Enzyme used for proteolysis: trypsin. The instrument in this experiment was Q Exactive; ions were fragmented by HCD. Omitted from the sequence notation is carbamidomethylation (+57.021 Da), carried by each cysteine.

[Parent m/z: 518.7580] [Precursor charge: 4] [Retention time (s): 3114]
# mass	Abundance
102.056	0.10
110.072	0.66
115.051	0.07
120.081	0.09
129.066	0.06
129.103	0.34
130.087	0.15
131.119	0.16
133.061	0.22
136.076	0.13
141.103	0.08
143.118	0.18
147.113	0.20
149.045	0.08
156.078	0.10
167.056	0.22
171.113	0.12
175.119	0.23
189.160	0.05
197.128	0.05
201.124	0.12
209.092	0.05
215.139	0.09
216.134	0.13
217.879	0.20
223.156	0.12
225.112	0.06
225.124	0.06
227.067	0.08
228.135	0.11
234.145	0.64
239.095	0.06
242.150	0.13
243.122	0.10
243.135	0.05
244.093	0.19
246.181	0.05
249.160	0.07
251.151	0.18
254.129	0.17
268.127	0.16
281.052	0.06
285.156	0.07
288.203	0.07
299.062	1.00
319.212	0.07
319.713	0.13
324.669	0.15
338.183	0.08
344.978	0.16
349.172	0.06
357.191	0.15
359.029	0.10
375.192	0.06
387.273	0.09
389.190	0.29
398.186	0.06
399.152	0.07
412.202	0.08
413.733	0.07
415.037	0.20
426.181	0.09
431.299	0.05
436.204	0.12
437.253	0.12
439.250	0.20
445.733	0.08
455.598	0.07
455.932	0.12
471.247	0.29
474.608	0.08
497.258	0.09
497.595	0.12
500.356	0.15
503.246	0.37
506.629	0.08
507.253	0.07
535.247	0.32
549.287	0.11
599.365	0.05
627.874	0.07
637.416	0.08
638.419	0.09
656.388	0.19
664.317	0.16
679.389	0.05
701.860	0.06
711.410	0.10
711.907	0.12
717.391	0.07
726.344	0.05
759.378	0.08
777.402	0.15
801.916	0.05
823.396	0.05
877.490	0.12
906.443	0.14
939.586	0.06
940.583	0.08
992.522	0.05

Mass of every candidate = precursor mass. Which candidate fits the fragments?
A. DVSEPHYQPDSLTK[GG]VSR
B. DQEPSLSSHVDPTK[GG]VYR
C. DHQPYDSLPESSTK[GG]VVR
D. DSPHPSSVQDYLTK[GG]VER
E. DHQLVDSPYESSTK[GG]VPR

Candidate B, DQEPSLSSHVDPTK[GG]VYR. The counts of b and y ions that match are 1 for A, 10 for B, 1 for C, 1 for D and 2 for E.

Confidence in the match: confident
Ion assignments: imm. E (102.056), imm. H (110.072), imm. Y (136.076), y1 (175.119), b2-NH3 (227.067), b2 (244.093), y2 (338.183), y3 (437.253), y6^2+ (439.250), y4 (679.389), y11^2+ (701.860), y13^2+ (801.916), y6 (877.490), y15-NH3^2+ (906.443), y7 (992.522)
Likely co-fragmented peptide: HLM[Oxidation]HLELDISDSK [z=3] - y1 (147.113), y2 (234.145), b2 (251.151), y3 (349.172), b3 (398.186), y4 (436.204), b4 (535.247), y5 (549.287), y6 (664.317), y7 (777.402)